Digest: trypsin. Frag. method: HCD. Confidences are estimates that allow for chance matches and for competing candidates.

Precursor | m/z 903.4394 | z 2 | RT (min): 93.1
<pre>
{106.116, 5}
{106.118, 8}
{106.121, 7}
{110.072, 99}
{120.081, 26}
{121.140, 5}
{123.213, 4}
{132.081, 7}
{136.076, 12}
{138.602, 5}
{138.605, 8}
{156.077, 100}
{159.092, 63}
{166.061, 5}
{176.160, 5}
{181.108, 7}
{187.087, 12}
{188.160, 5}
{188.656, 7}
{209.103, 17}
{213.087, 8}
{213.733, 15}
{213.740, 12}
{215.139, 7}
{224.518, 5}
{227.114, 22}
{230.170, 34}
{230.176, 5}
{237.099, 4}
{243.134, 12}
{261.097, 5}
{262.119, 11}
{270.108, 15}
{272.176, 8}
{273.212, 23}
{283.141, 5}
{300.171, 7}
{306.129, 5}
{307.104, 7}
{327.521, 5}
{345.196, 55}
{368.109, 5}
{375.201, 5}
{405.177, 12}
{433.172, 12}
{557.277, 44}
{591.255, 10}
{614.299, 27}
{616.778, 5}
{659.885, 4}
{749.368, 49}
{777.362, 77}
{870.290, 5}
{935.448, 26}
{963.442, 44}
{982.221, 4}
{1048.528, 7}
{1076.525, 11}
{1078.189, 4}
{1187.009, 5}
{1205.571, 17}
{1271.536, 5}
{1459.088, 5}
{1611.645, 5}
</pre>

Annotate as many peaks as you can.
- 110.072: Imm-H
- 120.081: Imm-F
- 136.076: Imm-Y
- 156.077: y1+
- 159.092: Imm-W
- 209.103: y2-H2O+
- 213.087: internal-PD
- 215.139: internal-IE-CO
- 227.114: y2+
- 230.170: tag ion
- 243.134: internal-IE
- 262.119: internal-FN
- 270.108: internal-PDG
- 272.176: internal-WI-CO
- 300.171: internal-WI
- 345.196: b1+
- 375.201: internal-IFN
- 433.172: internal-PDGY
- 557.277: b3+
- 614.299: b4+
- 749.368: a5+
- 777.362: b5+
- 935.448: a6+
- 963.442: b6+
- 1048.528: a7+
- 1076.525: b7+
- 1205.571: b8+

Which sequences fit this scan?
(tmt)-DPDGYWIEIFNAH 0.99

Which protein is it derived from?
Lactoylglutathione lyase (Glo1, A1Z6X6), residues 162 to 174.

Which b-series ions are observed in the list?
b1, b3, b4, b5, b6, b7 and b8.